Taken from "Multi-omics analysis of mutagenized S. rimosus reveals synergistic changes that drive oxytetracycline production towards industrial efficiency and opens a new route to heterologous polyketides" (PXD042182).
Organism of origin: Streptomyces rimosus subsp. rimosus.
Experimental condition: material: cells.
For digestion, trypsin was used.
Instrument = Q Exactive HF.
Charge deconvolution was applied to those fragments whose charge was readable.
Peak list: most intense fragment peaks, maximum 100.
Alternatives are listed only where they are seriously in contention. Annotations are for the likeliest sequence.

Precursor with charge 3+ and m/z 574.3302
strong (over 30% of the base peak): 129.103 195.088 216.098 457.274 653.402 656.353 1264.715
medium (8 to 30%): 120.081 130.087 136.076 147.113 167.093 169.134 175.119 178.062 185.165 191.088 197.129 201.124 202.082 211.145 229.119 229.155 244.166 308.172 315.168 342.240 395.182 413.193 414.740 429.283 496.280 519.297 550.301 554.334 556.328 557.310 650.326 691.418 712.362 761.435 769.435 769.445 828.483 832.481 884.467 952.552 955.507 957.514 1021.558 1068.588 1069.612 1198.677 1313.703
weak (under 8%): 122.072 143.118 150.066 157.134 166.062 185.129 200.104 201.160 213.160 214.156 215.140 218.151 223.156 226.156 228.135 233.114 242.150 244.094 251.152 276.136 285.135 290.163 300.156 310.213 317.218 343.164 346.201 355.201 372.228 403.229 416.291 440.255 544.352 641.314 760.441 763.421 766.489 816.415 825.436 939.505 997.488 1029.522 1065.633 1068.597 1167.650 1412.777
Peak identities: 147.113 is y1 +K; 244.166 is y2 +P; 372.228 is y3 +Q; 519.297 is y4 +F; 656.353 is y5 +H; 769.435 is y6 +I; 884.467 is y7 +D; 955.507 is y8 +A; 1068.588 is y9 +I; 1167.650 is y10 +V; 1264.715 is y11 +P; 457.274 is b4; 554.334 is b5 +P; 653.402 is b6 +V; 766.489 is b7 +I; 952.552 is b9 +AD; 1065.633 is b10 +I; 129.103 is y1-H2O; 130.087 is y1-NH3; 226.156 is y2-H2O; 355.201 is y3-NH3; 440.255 is b4-NH3; 429.283 is a4; 300.156 is int IAD; 310.213 is int IPV; 413.193 is int HFQ; 496.280 is int PVIAD; 120.081 is F immonium
Leading candidate: KSQIPVIADIHFQPK
Confidence: confident, 99%
Mods: none; Formula: C80H129N21O21; Calculated mass: 1719.9672 Da; Error: +0.9 ppm